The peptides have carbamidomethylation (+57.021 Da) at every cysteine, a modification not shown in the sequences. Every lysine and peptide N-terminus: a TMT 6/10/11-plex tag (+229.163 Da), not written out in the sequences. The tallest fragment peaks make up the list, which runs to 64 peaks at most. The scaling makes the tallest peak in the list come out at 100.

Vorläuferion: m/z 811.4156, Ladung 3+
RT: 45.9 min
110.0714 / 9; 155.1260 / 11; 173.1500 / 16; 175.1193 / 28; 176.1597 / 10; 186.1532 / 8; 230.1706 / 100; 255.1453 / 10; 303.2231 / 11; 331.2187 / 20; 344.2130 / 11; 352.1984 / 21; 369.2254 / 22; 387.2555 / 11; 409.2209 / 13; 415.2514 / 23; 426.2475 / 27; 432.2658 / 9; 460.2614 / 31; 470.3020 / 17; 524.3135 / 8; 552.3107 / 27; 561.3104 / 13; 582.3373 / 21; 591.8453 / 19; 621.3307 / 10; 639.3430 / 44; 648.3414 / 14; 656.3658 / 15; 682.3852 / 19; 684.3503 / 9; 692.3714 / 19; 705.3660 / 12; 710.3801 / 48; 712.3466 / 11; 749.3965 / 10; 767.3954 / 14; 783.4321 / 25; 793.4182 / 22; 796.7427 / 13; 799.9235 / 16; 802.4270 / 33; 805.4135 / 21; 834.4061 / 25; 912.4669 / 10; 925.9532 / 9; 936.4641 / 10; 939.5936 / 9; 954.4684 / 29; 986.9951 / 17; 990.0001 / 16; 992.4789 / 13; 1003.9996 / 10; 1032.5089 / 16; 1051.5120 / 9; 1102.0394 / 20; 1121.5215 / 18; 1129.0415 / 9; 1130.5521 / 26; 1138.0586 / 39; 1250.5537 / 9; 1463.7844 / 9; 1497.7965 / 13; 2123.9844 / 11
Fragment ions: 175.1193 [y1 +R]; 369.2254 [y3 +PP]; 426.2475 [y4 +G]; 582.3373 [y6 +GV]; 939.5936 [y7 +K]; 470.3020 [y7^2]; 591.8453 [y9^2 +NE]; 656.3658 [y10^2 +E]; 1497.7965 [y12 +GE]; 749.3965 [y12^2]; 799.9235 [y13^2 +T]; 936.4641 [y16^2 +SGE]; 986.9951 [y17^2 +T]; 1051.5120 [y18^2 +E]; 331.2187 [b1 +T]; 460.2614 [b2 +E]; 561.3104 [b3 +T]; 648.3414 [b4 +S]; 705.3660 [b5 +G]; 834.4061 [b6 +E]; 992.4789 [b8 +TG]; 1121.5215 [b9 +E]; 1250.5537 [b10 +E]; 925.9532 [b13^2 +NEK]; 954.4684 [b14^2 +G]; 1003.9996 [b15^2 +V]; 1032.5089 [b16^2 +G]; 255.1453 [y2-NH3]; 352.1984 [y3-NH3]; 409.2209 [y4-NH3]; 303.2231 [a1]; 432.2658 [a2]; 805.4135 [precursor-H2O^3]; 230.1706 [cleaved tag]
Leading candidate: TETSGETGEENEKGVGPPR (99%)
Elemental formula: C95[13C]8H168N26[15N]2O39; Theoretical neutral mass: 2431.2233 Da; Precursor mass error: +0.7 ppm; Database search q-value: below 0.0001; From protein: Regulatory protein zeste (Dmel\CG3548, Q9W140)

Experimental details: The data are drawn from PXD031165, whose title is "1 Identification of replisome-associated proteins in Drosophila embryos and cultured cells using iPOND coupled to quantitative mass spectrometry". Sample species: Drosophila melanogaster. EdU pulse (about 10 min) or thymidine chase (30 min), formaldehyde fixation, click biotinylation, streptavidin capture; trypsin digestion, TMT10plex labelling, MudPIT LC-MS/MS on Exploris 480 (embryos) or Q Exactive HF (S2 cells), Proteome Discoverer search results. Sample conditions: extract: iPOND streptavidin pull-down of EdU-labelled nascent chromatin; multiplexed conditions: EdU pulse and thymidine chase replicates. The digestion used trypsin. Ion dissociation was performed by HCD.